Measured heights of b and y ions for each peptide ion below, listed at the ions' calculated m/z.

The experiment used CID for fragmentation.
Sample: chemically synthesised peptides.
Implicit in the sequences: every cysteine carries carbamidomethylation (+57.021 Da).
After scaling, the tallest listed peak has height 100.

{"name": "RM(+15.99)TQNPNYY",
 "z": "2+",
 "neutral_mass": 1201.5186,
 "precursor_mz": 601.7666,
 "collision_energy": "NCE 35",
 "masses": [345.145, 429.698, 511.230, 533.250, 556.240, 647.293, 670.283, 858.389, 1021.452],
 "heights": [5, 4, 100, 5, 13, 19, 3, 8, 3],
 "label": ["y2", "b7 2+", "b8 2+", "b4", "y4", "b5", "y5", "b7", "b8"]}

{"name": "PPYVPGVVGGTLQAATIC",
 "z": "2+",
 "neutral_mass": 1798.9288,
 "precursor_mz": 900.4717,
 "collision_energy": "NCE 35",
 "masses": [292.133, 393.180, 457.245, 663.313, 710.387, 776.397, 809.456, 866.477, 877.445, 934.466, 991.488, 1024.546, 1090.556, 1137.630, 1265.689, 1336.726, 1343.699, 1407.763, 1508.811],
 "heights": [11, 22, 89, 11, 44, 11, 100, 33, 44, 11, 56, 11, 44, 11, 22, 22, 89, 56, 44],
 "label": ["y2", "y3", "b4", "y6", "b7", "y7", "b8", "b9", "y8", "y9", "y10", "b11", "y11", "b12", "b13", "b14", "y14", "b15", "b16"]}

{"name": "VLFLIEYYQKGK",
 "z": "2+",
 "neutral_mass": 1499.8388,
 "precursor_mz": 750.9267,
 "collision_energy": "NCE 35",
 "masses": [213.160, 332.229, 360.228, 460.288, 473.312, 514.774, 571.316, 586.396, 623.351, 644.850, 701.392, 715.439, 786.414, 878.502, 915.457, 1028.541, 1041.566, 1141.625, 1169.624, 1288.694, 1297.719, 1354.741],
 "heights": [2, 7, 31, 9, 24, 6, 9, 8, 23, 78, 18, 9, 43, 8, 100, 71, 7, 28, 5, 19, 2, 6],
 "label": ["b2", "y3", "b3", "y4", "b4", "y8 2+", "y9 2+", "b5", "y5", "y10 2+", "y11 2+", "b6", "y6", "b7", "y7", "y8", "b8", "y9", "b9", "y10", "b10", "b11"]}

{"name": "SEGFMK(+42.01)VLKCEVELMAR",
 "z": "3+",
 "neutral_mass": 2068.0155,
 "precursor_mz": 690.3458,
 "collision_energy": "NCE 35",
 "masses": [217.082, 245.644, 246.156, 274.103, 359.699, 377.197, 421.172, 467.739, 490.281, 504.236, 531.786, 552.212, 568.284, 611.802, 619.323, 624.826, 674.360, 676.323, 718.392, 722.318, 725.857, 759.413, 790.378, 821.386, 824.933, 847.434, 898.467, 912.441, 926.978, 934.470, 947.959, 991.499, 1007.465, 1062.565, 1135.560, 1351.638, 1450.707],
 "heights": [4, 1, 5, 2, 5, 28, 4, 3, 43, 7, 4, 8, 36, 16, 98, 26, 27, 39, 43, 14, 53, 16, 59, 8, 27, 49, 9, 18, 100, 27, 3, 2, 27, 5, 1, 2, 2],
 "label": ["b2", "y4 2+", "y2", "b3", "y6 2+", "y3", "b4", "b8 2+", "y4", "y8 2+", "b9 2+", "b5", "y9 2+", "b10 2+", "y5", "y10 2+", "y11 2+", "b11 2+", "y6", "b6", "b12 2+", "y12 2+", "b13 2+", "b7", "y13 2+", "y7", "y14 2+", "b15 2+", "y15 2+", "b8", "b16 2+", "y16 2+", "y8", "b9", "y9", "b11", "b12"]}

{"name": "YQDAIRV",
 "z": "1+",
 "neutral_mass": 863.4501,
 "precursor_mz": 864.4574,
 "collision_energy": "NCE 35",
 "masses": [274.187, 292.129, 387.271, 407.156, 458.309, 478.193, 573.336, 591.277, 701.394, 747.378],
 "heights": [2, 5, 3, 12, 100, 12, 13, 6, 3, 42],
 "label": ["y2", "b2", "y3", "b3", "y4", "b4", "y5", "b5", "y6", "b6"]}

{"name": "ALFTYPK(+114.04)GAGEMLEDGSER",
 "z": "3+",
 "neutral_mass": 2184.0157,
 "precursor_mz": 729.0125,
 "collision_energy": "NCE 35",
 "masses": [304.162, 332.197, 391.194, 403.188, 433.245, 448.215, 468.708, 532.282, 533.229, 560.793, 561.740, 563.242, 596.308, 597.259, 625.770, 690.834, 692.285, 693.361, 746.838, 747.376, 795.365, 805.369, 811.898, 869.411, 876.896, 897.922, 927.420, 935.499, 936.409, 941.438, 992.520, 1000.955, 1005.959, 1057.497, 1063.557, 1065.452, 1120.579, 1122.473, 1249.621, 1250.532, 1380.662],
 "heights": [2, 5, 4, 3, 6, 12, 5, 1, 5, 1, 3, 24, 23, 11, 10, 13, 46, 15, 2, 5, 77, 24, 6, 7, 20, 2, 26, 3, 12, 2, 15, 100, 3, 1, 2, 2, 2, 2, 2, 2, 1],
 "label": ["y2", "b3", "y3", "y7 2+", "b4", "y4", "y8 2+", "b9 2+", "y9 2+", "b10 2+", "y10 2+", "y5", "b5", "y11 2+", "y12 2+", "b12 2+", "y6", "b6", "y13 2+", "b13 2+", "y14 2+", "y7", "b14 2+", "b15 2+", "y15 2+", "b16 2+", "y16 2+", "b7", "y8", "b17 2+", "b8", "y17 2+", "b18 2+", "y18 2+", "b9", "y9", "b10", "y10", "b11", "y12", "b12"]}

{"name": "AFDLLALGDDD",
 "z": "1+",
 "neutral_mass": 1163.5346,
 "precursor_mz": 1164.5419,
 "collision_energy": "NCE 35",
 "masses": [334.140, 421.120, 447.224, 534.204, 560.308, 605.241, 631.345, 718.325, 744.429, 801.451, 831.409, 916.477, 946.436, 1031.504, 1093.505],
 "heights": [1, 1, 5, 19, 15, 39, 63, 13, 100, 29, 7, 28, 6, 56, 2],
 "label": ["b3", "y4", "b4", "y5", "b5", "y6", "b6", "y7", "b7", "b8", "y8", "b9", "y9", "b10", "y10"]}

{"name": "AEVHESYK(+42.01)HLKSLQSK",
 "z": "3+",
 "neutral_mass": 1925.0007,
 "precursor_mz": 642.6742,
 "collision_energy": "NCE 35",
 "masses": [201.087, 234.145, 281.663, 300.155, 362.203, 402.253, 437.214, 470.782, 475.287, 493.733, 555.835, 562.320, 566.257, 618.804, 637.367, 653.289, 680.883, 682.852, 690.414, 726.367, 745.404, 782.910, 803.499, 813.934, 816.352, 846.939, 863.468, 890.455, 940.557, 986.458, 1123.517, 1236.601, 1360.758],
 "heights": [5, 5, 3, 3, 1, 1, 12, 8, 3, 3, 10, 40, 14, 19, 3, 3, 32, 10, 22, 3, 100, 4, 16, 88, 5, 19, 33, 19, 8, 12, 3, 3, 1],
 "label": ["b2", "y2", "y5 2+", "b3", "y3", "y7 2+", "b4", "y8 2+", "y4", "b8 2+", "y9 2+", "y5", "b5", "b10 2+", "y10 2+", "b6", "y11 2+", "b11 2+", "y6", "b12 2+", "y12 2+", "b13 2+", "y7", "y13 2+", "b7", "b14 2+", "y14 2+", "b15 2+", "y8", "b8", "b9", "b10", "y11"]}

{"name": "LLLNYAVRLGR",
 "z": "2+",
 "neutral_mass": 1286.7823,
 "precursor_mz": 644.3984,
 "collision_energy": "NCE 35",
 "masses": [227.175, 232.140, 336.219, 340.259, 345.224, 417.751, 454.302, 472.290, 474.772, 501.326, 531.314, 557.343, 587.856, 600.394, 617.366, 671.431, 688.403, 787.471, 834.494, 943.572, 948.537, 1056.656, 1061.621, 1113.678, 1174.705],
 "heights": [54, 17, 6, 17, 48, 50, 25, 8, 77, 27, 100, 42, 77, 83, 67, 42, 19, 6, 31, 50, 27, 21, 25, 44, 6],
 "label": ["b2", "y2", "y6 2+", "b3", "y3", "y7 2+", "b4", "b8 2+", "y8 2+", "y4", "y9 2+", "b10 2+", "y10 2+", "y5", "b5", "y6", "b6", "b7", "y7", "b8", "y8", "b9", "y9", "b10", "y10"]}

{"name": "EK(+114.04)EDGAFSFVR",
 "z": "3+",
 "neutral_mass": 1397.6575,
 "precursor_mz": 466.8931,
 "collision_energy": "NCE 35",
 "masses": [175.119, 251.119, 254.648, 274.187, 328.182, 337.143, 363.700, 372.188, 372.662, 392.211, 421.256, 446.196, 449.725, 489.712, 501.230, 508.288, 514.246, 563.246, 612.780, 616.257, 635.315, 655.356, 673.279, 726.393, 744.316, 891.384],
 "heights": [6, 2, 11, 12, 100, 1, 29, 3, 15, 2, 44, 58, 12, 29, 1, 82, 2, 5, 2, 4, 3, 42, 3, 23, 31, 3],
 "label": ["y1", "b3 2+", "y4 2+", "y2", "y5 2+", "b5 2+", "y6 2+", "b2", "b6 2+", "y7 2+", "y3", "b7 2+", "y8 2+", "b8 2+", "b3", "y4", "y9 2+", "b9 2+", "b10 2+", "b4", "y10 2+", "y5", "b5", "y6", "b6", "b7"]}

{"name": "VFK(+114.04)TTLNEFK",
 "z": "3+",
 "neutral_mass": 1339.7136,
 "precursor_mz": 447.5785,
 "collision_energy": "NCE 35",
 "masses": [245.145, 247.144, 269.137, 294.181, 295.668, 325.679, 346.192, 376.203, 402.734, 423.224, 426.727, 489.282, 524.277, 537.267, 547.796, 590.330, 597.811, 621.330, 650.351, 691.377, 751.398, 804.461, 852.446],
 "heights": [2, 13, 3, 10, 3, 6, 7, 7, 10, 8, 28, 4, 3, 41, 100, 4, 1, 19, 18, 4, 5, 2, 1],
 "label": ["b3 2+", "b2", "y4 2+", "y2", "b4 2+", "y5 2+", "b5 2+", "y6 2+", "b6 2+", "y3", "y7 2+", "b3", "b8 2+", "y4", "y8 2+", "b4", "b9 2+", "y9 2+", "y5", "b5", "y6", "b6", "y7"]}